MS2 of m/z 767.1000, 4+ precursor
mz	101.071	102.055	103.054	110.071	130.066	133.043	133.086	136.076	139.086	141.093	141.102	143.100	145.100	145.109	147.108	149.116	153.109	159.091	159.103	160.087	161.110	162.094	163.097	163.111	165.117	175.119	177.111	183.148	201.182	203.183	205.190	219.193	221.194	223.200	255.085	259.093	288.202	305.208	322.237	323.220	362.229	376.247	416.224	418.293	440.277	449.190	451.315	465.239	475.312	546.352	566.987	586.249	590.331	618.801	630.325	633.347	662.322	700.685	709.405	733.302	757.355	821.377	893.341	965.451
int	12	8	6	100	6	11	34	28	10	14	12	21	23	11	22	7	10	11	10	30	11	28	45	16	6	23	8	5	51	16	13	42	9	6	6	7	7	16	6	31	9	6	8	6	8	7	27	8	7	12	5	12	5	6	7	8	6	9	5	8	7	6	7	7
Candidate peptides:
1. [+304.2054]-GLAYC[+57.0215]ETHYNQLFGDVC[+57.0215]FHC[+57.0215]NR 90%
Modifications: an iTRAQ 8-plex tag on the N-terminus, carbamidomethylation on C5, carbamidomethylation on C17 and carbamidomethylation on C20; Calculated monoisotopic mass: 3064.3685 Da; Bond coverage: 12 of 21; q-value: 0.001; From protein: LIM and senescent cell antigen-like-containing domain protein 1 (LIMS1, P48059); Protein positions: 236-257; Species: Homo sapiens; Stretches of unproven order: C5-H8, Y9-N10, L12-V16, C20-N21
Fragment annotation: imm(Q) (101.071), imm(E) (102.055), imm(H) (110.071), imm(C(cam)) (133.043), imm(Y) (136.076), y1+ (175.119), intact tag (305.208), b1+ (362.229), y3+ (449.190), b2+ (475.312), b3+ (546.352), y4+ (586.249), b8++ (618.801), b4+ (709.405), y5+ (733.302), b10++ (757.355), b11++ (821.377), y6+ (893.341)

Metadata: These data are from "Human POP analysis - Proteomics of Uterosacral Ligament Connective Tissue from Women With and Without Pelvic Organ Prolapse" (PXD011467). Taxon: Homo sapiens. Sample conditions: material: uterosacral ligament connective tissue. Enzyme: trypsin. Instrument | Q Exactive.